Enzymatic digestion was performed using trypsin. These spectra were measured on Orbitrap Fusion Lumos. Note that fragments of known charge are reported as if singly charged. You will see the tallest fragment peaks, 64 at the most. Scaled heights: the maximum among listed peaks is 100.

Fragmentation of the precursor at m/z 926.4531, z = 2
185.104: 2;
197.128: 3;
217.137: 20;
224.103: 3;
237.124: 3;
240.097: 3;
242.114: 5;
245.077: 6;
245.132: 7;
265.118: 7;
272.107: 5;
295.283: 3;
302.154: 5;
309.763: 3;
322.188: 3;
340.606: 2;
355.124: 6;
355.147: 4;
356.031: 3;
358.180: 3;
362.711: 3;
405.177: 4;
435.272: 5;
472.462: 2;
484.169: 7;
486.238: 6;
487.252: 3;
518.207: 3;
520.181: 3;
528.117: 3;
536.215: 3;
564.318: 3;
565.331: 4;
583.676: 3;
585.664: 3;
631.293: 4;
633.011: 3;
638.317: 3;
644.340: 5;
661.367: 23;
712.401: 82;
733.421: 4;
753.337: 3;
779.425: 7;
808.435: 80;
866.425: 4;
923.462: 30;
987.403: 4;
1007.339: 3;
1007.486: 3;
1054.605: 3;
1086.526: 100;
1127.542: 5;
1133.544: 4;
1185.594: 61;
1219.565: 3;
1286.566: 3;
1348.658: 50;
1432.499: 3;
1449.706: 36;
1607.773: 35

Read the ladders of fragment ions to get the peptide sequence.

The precursor's neutral mass is 1850.892 Da, given m/z 926.4531 and charge 2+.

y series (read from the C-terminus; start 19.018, water plus a proton):
y2 322.188: +303.170 = perhaps F + R (order unknown)
y3 435.272: +113.084 = L/I
y4 564.318: +129.046 = E
y5 661.367: +97.049 = P
y6 808.435: +147.068 = F
y7 923.462: +115.027 = D
y8 1086.526: +163.064 = Y
y9 1185.594: +99.068 = V
y10 1348.658: +163.064 = Y
y11 1449.706: +101.048 = T
y13 1607.773: +158.067 = perhaps A + S, or G + T (order unknown)
Whole peptide (MH+) minus the last y ion: 244.13 = perhaps F + P, or L/I + M (order unknown)

b ions: N-terminus first, starting mass one proton (1.007):
b2 245.132: +244.125 = perhaps F + P, or L/I + M (order unknown)
b3 302.154: +57.022 = G

Between the cleavages of b 302.154 and y 1449.706, by the precursor mass: 101.05 = T

So far the sequence reads (244.125 Da)GTTYVYDFPEL(303.170 Da), with masses in place of the unread parts. L stands for leucine or isoleucine, which have the same mass.

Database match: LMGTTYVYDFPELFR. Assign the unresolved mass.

LM weighs 244.125, for the gap of 244.125.
FR weighs 303.170, for the gap of 303.170.
Peptide mass: 1850.891 Da (calculated).

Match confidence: high, 99%
Assigned peaks: 217.137 [a2], 237.124 [int TY-CO], 245.132 [b2], 265.118 [int TY], 302.154 [b3], 322.188 [y2], 435.272 [y3], 486.238 [b5-H2O], 487.252 [int FPEL], 564.318 [y4], 644.340 [y5-NH3], 661.367 [y5], 808.435 [y6], 923.462 [y7], 1086.526 [y8], 1185.594 [y9], 1348.658 [y10], 1449.706 [y11], 1607.773 [y13]